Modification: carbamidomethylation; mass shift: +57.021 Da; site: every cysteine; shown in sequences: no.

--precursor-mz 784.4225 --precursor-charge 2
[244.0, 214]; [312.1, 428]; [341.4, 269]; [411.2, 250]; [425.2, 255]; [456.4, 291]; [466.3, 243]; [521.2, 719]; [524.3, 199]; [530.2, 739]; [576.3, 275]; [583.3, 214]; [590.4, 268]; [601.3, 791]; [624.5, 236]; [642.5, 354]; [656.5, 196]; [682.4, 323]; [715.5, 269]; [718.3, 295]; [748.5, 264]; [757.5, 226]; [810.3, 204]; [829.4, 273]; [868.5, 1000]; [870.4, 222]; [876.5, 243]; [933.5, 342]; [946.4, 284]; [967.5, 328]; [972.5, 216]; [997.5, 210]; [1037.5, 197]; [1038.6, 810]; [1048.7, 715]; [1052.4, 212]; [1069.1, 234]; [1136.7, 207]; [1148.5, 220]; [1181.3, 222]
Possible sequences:
1. (+42.01)-MDQIAVSVSALVHR, 99%
Molecular formula: C67H114N20O21S | Calculated monoisotopic mass: 1566.8188 Da | Share of listed intensity explained: 40% | Cleavages seen: 8 of 13 | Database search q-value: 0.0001 | Residues whose order the peaks leave open: M1-Q3, S7-V8, S9-A10, H13-R14
Peak annotations: 312.1 [y2] | 411.2 [y3] | 524.3 [y4] | 530.2 [b4] | 576.3 [y11++] | 583.3 [b5-H2O] | 601.3 [b5] | 682.4 [y6] | 868.5 [y8] | 967.5 [y9] | 1038.6 [y10]

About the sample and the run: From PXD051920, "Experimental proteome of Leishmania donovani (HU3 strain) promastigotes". Source species: Leishmania donovani. Sample conditions: strain: HU3; material: promastigote cells; time: mid-logarithmic growth phase; medium: RPMI with 10% fetal bovine serum and hemin. Protease used: trypsin. Spectrometer: LTQ Orbitrap Velos. Low-resolution MS/MS; allow 0.5 m/z on fragment masses.